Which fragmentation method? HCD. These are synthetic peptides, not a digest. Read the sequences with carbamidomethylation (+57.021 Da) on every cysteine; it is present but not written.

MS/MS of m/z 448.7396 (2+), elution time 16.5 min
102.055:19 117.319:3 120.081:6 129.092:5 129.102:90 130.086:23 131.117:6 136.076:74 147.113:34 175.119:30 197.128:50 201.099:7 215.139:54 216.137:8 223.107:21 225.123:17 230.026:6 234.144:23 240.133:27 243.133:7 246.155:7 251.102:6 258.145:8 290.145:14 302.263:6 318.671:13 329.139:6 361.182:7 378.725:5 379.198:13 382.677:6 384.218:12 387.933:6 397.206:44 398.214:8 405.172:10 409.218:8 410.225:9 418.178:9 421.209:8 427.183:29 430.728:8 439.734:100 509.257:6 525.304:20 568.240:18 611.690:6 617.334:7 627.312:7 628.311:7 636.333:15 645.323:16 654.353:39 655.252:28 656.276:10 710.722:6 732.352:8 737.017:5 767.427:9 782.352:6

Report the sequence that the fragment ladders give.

The precursor sits at m/z 448.7396 with charge 2+, so the neutral mass is 895.465 Da.

In the y series, reading runs from the C-terminus and begins at water plus a proton (19.018):
y1 147.113: +128.095 = K
y2 234.144: +87.031 = S
y3 397.206: +163.062 = Y
y4 525.304: +128.098 = K
y5 654.353: +129.049 = E
y6 767.427: +113.074 = L/I
MH+ - last y ion: 129.04 = E

Peptide match ELEKYSK; calc. mass 895.465 Da. The steps do not tell L from I, so the letters chosen there are not shown by the ladders.

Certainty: 99%
Assigned peaks:
a(1) 102.055
y(1)-H2O 129.102
y(1)-NH3 130.086
immonium Y 136.076
y(1) 147.113
a(2) 215.139
y(2)-H2O 216.137
int(YS-CO) 223.107
b(2)-H2O 225.123
y(2) 234.144
int(EK-H2O) 240.133
b(2) 243.133
int(YS) 251.102
int(EK) 258.145
y(5)-H2O^2 318.671
y(3)-H2O 379.198
y(6)^2 384.218
y(3) 397.206
int(EKY) 421.209
precursor-H2O^2 439.734
y(4) 525.304
y(5)-H2O 636.333
b(5)-H2O 645.323
y(5) 654.353
b(6)-H2O 732.352
y(6) 767.427